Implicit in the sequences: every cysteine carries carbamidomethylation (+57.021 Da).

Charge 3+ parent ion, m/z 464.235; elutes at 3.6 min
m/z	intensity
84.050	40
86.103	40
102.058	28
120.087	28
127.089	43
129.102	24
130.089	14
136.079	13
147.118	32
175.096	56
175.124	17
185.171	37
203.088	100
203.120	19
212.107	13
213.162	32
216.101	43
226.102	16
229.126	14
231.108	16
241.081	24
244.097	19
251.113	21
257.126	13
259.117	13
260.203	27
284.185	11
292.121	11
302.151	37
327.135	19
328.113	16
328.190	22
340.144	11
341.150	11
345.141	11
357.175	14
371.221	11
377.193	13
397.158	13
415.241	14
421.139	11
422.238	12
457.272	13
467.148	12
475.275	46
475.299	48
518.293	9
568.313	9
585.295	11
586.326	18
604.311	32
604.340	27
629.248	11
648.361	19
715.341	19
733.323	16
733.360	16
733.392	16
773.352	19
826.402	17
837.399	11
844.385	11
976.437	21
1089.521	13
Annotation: y1 at 147.12, y2 at 260.20, y4 at 475.30, y5 at 604.34, y6 at 733.36, y8 at 976.44, y9 at 1089.52, b2 at 203.09, b3 at 302.15, b4 at 415.24, y1-H2O at 129.10, y1-NH3 at 130.09, y3-NH3 at 371.22, y4-H2O at 457.27, y5-H2O at 586.33, y6-H2O at 715.34, y7-NH3 at 844.39, a2 at 175.10, internal-ESQ-H2O at 327.14, internal-VLD at 328.19, internal-ESQ at 345.14, internal-LDQ at 357.18, immonium E at 102.06
Putative IDs:
1. AMVLDQEESQLK: 0.99
Theoretical neutral mass: 1389.6810 Da; Bond coverage: 8 of 11; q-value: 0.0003; Precursor neutral mass: 1389.683 Da; Residues the ladder does not order: A1-M2, D5-Q6, S9-Q10

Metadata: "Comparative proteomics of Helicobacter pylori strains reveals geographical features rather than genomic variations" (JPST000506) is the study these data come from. Experimental condition: organism: Helicobacter pylori. The proteins underwent trypsin digestion.